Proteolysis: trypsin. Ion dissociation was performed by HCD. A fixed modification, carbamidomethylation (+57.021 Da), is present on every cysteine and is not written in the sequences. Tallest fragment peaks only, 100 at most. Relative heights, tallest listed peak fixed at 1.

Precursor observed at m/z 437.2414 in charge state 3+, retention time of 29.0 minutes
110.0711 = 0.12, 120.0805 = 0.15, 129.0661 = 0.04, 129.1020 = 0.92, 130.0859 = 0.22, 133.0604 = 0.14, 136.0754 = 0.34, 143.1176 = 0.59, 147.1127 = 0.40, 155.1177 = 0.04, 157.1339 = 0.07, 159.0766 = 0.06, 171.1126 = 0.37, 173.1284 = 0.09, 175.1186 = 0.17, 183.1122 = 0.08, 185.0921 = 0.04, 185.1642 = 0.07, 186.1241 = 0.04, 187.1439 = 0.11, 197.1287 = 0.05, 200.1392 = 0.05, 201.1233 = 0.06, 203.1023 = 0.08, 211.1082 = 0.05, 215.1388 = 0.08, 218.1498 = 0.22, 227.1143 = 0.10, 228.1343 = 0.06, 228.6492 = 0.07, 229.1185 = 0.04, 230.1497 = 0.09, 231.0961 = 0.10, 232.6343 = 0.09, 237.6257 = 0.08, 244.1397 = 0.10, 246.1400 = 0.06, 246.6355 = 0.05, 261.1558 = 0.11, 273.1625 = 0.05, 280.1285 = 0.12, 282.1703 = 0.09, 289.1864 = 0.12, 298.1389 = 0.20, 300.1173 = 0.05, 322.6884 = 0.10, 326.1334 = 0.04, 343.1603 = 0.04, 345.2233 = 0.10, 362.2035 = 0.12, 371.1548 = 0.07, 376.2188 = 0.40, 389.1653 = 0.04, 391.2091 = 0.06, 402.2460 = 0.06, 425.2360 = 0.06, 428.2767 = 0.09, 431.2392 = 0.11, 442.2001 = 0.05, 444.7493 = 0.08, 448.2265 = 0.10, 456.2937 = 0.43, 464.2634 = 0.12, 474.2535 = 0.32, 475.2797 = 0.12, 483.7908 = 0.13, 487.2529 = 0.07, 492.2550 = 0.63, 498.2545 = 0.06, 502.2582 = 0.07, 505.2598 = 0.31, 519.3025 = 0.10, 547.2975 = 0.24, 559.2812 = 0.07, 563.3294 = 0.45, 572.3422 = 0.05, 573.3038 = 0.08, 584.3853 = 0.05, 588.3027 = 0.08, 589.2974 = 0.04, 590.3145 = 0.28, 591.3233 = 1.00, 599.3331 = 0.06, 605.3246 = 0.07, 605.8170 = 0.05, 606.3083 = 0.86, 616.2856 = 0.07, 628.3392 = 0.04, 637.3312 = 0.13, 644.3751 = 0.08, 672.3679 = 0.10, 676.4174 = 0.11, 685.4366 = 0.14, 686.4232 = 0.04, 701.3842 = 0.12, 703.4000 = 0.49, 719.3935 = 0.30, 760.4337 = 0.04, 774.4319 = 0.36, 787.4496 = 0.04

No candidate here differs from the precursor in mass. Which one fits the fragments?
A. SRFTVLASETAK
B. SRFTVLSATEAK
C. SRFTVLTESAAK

The peptide is SRFTVLTESAAK (C).

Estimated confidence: 0.99
Explained peaks:
ion	m/z
F immonium	120.0805
y(1)-H2O	129.1020
y(1)-NH3	130.0859
y(1)	147.1127
y(2)-H2O	200.1392
y(2)-NH3	201.1233
y(2)	218.1498
b(2)-NH3	227.1143
b(4)-H2O^2+	237.6257
b(2)	244.1397
y(3)	289.1864
y(4)	376.2188
TESA internal	389.1653
b(3)	391.2091
precursor-H2O^3+	431.2392
a(4)	464.2634
y(5)-H2O	487.2529
b(4)	492.2550
b(9)-H2O^2+	502.2582
y(5)	505.2598
a(5)	563.3294
y(6)-H2O	588.3027
b(5)	591.3233
y(6)	606.3083
y(7)-H2O	701.3842
y(7)	719.3935
b(7)-H2O	787.4496